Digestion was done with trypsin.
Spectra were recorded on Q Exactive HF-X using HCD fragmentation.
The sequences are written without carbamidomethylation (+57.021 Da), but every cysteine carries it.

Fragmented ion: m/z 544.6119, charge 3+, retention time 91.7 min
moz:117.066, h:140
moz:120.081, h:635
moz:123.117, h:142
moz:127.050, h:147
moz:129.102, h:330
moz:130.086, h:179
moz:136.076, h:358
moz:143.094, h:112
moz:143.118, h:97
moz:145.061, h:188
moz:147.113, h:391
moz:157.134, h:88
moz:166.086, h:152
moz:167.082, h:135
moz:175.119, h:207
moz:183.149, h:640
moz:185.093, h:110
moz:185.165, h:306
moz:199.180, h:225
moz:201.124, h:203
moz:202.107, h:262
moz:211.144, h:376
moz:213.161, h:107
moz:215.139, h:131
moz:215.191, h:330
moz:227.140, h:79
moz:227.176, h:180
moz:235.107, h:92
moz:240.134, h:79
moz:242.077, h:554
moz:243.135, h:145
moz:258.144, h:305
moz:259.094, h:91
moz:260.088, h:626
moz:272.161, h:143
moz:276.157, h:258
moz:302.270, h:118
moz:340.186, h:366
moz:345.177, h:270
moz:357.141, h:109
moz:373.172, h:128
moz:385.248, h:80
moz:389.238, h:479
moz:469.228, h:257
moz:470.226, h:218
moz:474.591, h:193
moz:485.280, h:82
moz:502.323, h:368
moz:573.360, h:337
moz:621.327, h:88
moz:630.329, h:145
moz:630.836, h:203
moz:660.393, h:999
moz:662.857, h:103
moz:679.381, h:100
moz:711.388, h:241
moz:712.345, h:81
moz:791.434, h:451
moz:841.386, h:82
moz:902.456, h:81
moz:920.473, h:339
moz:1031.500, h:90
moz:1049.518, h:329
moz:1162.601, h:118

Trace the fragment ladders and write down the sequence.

Taking the precursor at m/z 544.6119 with its charge of 3+, we get a neutral mass of 1630.814 Da.

The y ladder begins at 19.018 (water plus a proton) and is read from the C-terminus:
y1 147.113: +128.095 = K
y2 276.157: +129.044 = E
y3 389.238: +113.081 = L/I
y4 502.323: +113.085 = L/I
y5 573.360: +71.037 = A
y6 660.393: +87.033 = S
y7 791.434: +131.041 = M
y8 920.473: +129.039 = E
y9 1049.518: +129.045 = E
y10 1162.601: +113.083 = L/I
Final y -> MH+: 469.22 = a gap that this step does not resolve

b ladder as read from the N-terminus, with a proton (1.007) as the base:
b2 145.061: +144.054 = a gap that may be G + S (this step gives no order)
b3 260.088: +115.027 = D
b4 373.172: +113.084 = L/I
b5 470.226: +97.054 = P
b7 712.345: +242.119 = a gap that may be E + L/I, or K + N, or N + Q (this step gives no order)
b8 841.386: +129.041 = E

So far the sequence reads [144.054 Da]DLPLEEMSALLEK, with masses in place of the unread parts. Leu and Ile weigh the same, so both are written L.

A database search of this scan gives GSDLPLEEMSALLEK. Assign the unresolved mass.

GS accounts for the 144.054 gap (calc. 144.053).
Calculated mass 1630.812 Da; observed 1630.814 Da.

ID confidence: 99%
Fragment annotation: 117.07 is a2; 127.05 is b2-H2O; 129.10 is y1-H2O; 130.09 is y1-NH3; 145.06 is b2; 147.11 is y1; 183.15 is internal LP-CO; 199.18 is internal LL-CO; 211.14 is internal LP; 215.14 is internal LE-CO; 227.18 is internal LL; 242.08 is b3-H2O; 243.14 is internal LE; 258.14 is y2-H2O; 259.09 is internal EE; 260.09 is b3; 272.16 is internal SAL; 276.16 is y2; 340.19 is internal PLE; 345.18 is a4; 373.17 is b4; 389.24 is y3; 469.23 is internal PLEE; 470.23 is b5; 502.32 is y4; 573.36 is y5; 621.33 is y11-H2O(2+); 630.33 is y11(2+); 630.84 is y11(2+) iso1; 660.39 is y6; 712.35 is b7; 791.43 is y7; 841.39 is b8; 920.47 is y8; 1031.50 is y9-H2O; 1049.52 is y9; 1162.60 is y10